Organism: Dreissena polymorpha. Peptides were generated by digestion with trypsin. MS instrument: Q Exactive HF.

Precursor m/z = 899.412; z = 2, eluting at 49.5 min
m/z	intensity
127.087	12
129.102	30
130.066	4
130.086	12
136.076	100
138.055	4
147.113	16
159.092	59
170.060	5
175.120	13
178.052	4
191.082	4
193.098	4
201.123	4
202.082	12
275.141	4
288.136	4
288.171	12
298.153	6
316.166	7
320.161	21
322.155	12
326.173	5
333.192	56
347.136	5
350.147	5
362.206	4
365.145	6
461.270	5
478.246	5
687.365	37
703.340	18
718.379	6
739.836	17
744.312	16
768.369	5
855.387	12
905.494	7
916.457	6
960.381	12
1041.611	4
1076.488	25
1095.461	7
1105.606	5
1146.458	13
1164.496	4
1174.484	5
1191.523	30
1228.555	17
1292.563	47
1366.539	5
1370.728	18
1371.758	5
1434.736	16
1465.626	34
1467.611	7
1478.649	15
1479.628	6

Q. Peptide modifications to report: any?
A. Yes, namely carbamidomethylation on C7.

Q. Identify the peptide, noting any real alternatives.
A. VGYWTDC[+57.0215]GRPGTDWK (confidence 0.90)

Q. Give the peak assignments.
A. 129.102 is a2, 130.086 is y1-NH3, 136.076 is Imm-Y, 147.113 is y1, 159.092 is Imm-W, 288.136 is internal WT, 316.166 is y2-NH3, 320.161 is b3, 322.155 is internal YW-CO, 333.192 is y2, 350.147 is internal YW, 703.340 is y6, 739.836 is y12 2+, 916.457 is y8, 1076.488 is y9, 1095.461 is b9, 1174.484 is y10-NH3, 1191.523 is y10, 1292.563 is y11, 1465.626 is b13, 1478.649 is y12

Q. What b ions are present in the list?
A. b3, b9 and b13.

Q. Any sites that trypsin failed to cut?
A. The peptide contains none.

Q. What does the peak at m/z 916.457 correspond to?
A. Assignment for m/z 916.457: y8, i.e. the last 8 residues (GRPGTDWK), charge 1+.

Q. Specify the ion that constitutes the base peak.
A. The peak at m/z 136.076 belongs to Imm-Y, i.e. the immonium ion of tyrosine.